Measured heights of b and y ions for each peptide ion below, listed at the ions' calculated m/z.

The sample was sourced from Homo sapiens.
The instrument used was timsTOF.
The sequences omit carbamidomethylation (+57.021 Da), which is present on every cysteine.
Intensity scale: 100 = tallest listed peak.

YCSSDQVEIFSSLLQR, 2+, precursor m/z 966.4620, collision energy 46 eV
{303.18, 47} [y2];{324.10, 69} [b2];{411.13, 100} [b3];{416.26, 47} [y3];{613.19, 38} [b5];{616.38, 31} [y5]
{703.41, 79} [y6];{741.25, 42} [b6];{840.32, 46} [b7];{850.48, 49} [y7];{963.56, 37} [y8];{969.36, 51} [b8]
{1082.45, 37} [b9];{1092.60, 34} [y9];{1191.67, 47} [y10];{1229.51, 65} [b10];{1434.76, 16} [y12];{1521.79, 40} [y13]

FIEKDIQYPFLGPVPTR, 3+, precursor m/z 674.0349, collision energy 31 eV
{373.22, 29} [y3];{437.74, 33} [b7^2];{492.29, 30} [y9^2];{519.27, 37} [b8^2];{569.34, 63} [y5];{573.82, 30} [y10^2]
{626.36, 100} [y6];{641.33, 25} [b10^2];{697.87, 18} [b11^2];{739.45, 8} [y7];{746.41, 45} [b6];{874.47, 7} [b7]
{880.47, 32} [y15^2];{886.51, 21} [y8];{983.57, 30} [y9];{1037.53, 40} [b8];{1281.65, 35} [b10]

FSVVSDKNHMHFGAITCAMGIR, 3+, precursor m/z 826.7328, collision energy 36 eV
{334.18, 87} [b3];{433.24, 33} [b4];{476.26, 33} [y4];{573.27, 87} [b10^2];{598.80, 64} [y11^2];{641.80, 40} [b11^2]
{667.33, 79} [y12^2];{707.33, 43} [y6];{715.34, 81} [b12^2];{732.85, 6} [y13^2];{743.85, 63} [b13^2];{779.37, 46} [b14^2]
{801.38, 44} [y14^2];{808.38, 57} [y7];{835.91, 37} [b15^2];{858.40, 7} [y15^2];{877.44, 43} [b8];{886.43, 31} [b16^2]
{921.46, 43} [y8];{922.45, 41} [y16^2];{992.50, 19} [y9];{1014.50, 41} [b9];{1023.48, 53} [y18^2];{1049.52, 37} [y10]
{1073.01, 100} [y19^2];{1122.55, 30} [y20^2];{1145.54, 33} [b10];{1196.59, 27} [y11];{1333.65, 21} [y12]

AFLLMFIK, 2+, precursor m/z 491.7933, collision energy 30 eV
{219.11, 30} [b2];{260.20, 23} [y2];{332.20, 16} [b3];{407.27, 46} [y3];{538.31, 41} [y4];{651.39, 100} [y5]
{764.47, 28} [y6];{911.54, 23} [y7]

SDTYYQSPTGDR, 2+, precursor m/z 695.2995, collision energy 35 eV
{304.11, 73} [b3];{347.17, 44} [y3];{467.18, 79} [b4];{545.27, 77} [y5];{630.24, 56} [b5];{632.30, 59} [y6]
{760.36, 56} [y7];{845.33, 38} [b7];{923.42, 100} [y8];{1086.49, 30} [y9];{1187.53, 44} [y10]

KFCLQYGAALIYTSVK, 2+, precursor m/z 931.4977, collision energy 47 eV
{276.17, 34} [b2];{333.21, 100} [y3];{434.26, 75} [y4];{436.20, 44} [b3];{549.29, 98} [b4];{597.32, 65} [y5]
{677.34, 36} [b5];{710.41, 66} [y6];{823.49, 53} [y7];{840.41, 36} [b6];{894.53, 46} [y8];{897.43, 34} [b7]
{965.57, 20} [y9];{968.47, 66} [b8];{1022.59, 9} [y10];{1039.50, 45} [b9];{1152.59, 48} [b10];{1185.65, 12} [y11]
{1265.67, 54} [b11];{1313.71, 23} [y12]

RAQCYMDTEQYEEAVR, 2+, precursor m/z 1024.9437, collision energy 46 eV
{345.22, 93} [y3];{474.27, 99} [y4];{925.37, 70} [b7];{1026.41, 100} [b8];{1124.52, 45} [y9];{1155.46, 76} [b9]

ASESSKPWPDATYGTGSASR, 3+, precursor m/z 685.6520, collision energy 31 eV
{262.15, 20} [y2];{333.19, 24} [y3];{375.15, 15} [b4];{399.69, 28} [y8^2];{420.22, 19} [y4];{437.21, 33} [b8^2]
{450.21, 32} [y9^2];{477.24, 43} [y5];{485.74, 19} [b9^2];{543.25, 2} [y11^2];{543.25, 32} [b10^2];{578.29, 50} [y6]
{578.77, 41} [b11^2];{590.28, 15} [b6];{591.77, 36} [y12^2];{629.29, 17} [b12^2];{635.31, 100} [y7];{684.81, 23} [y13^2]
{687.33, 15} [b7];{710.82, 16} [b13^2];{733.34, 20} [y14^2];{739.33, 22} [b14^2];{797.39, 20} [y15^2];{798.37, 33} [y8]
{840.90, 22} [y16^2];{861.88, 11} [b17^2];{873.41, 47} [b8];{884.42, 16} [y17^2];{899.42, 25} [y9];{948.94, 16} [y18^2]
{970.46, 16} [y10];{970.46, 10} [b9];{992.46, 24} [y19^2];{1085.49, 9} [y11];{1085.49, 11} [b10];{1156.53, 16} [b11]
{1182.54, 7} [y12];{1257.57, 19} [b12]

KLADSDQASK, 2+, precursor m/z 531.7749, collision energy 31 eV
{428.25, 98} [b4];{548.27, 100} [y5];{630.31, 59} [b6];{635.30, 96} [y6];{750.33, 44} [y7];{758.37, 31} [b7]
{821.36, 64} [y8];{829.41, 21} [b8];{934.45, 84} [y9]

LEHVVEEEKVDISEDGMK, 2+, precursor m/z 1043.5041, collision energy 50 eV
{380.19, 52} [b3];{450.20, 65} [y4];{479.26, 92} [b4];{578.33, 100} [b5];{579.24, 35} [y5];{666.28, 59} [y6]
{707.37, 39} [b6];{779.36, 44} [y7];{894.39, 27} [y8];{965.46, 60} [b8];{993.46, 18} [y9];{1093.55, 40} [b9]
{1121.55, 32} [y10];{1192.62, 63} [b10];{1379.64, 42} [y12]

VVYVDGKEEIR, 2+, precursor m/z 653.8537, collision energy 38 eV
{288.20, 54} [y2];{362.21, 15} [b3];{461.28, 13} [b4];{546.29, 38} [y4];{674.38, 39} [y5];{731.40, 100} [y6]
{846.43, 49} [y7];{890.46, 43} [b8];{945.50, 12} [y8];{1019.50, 49} [b9];{1108.56, 71} [y9];{1132.59, 22} [b10]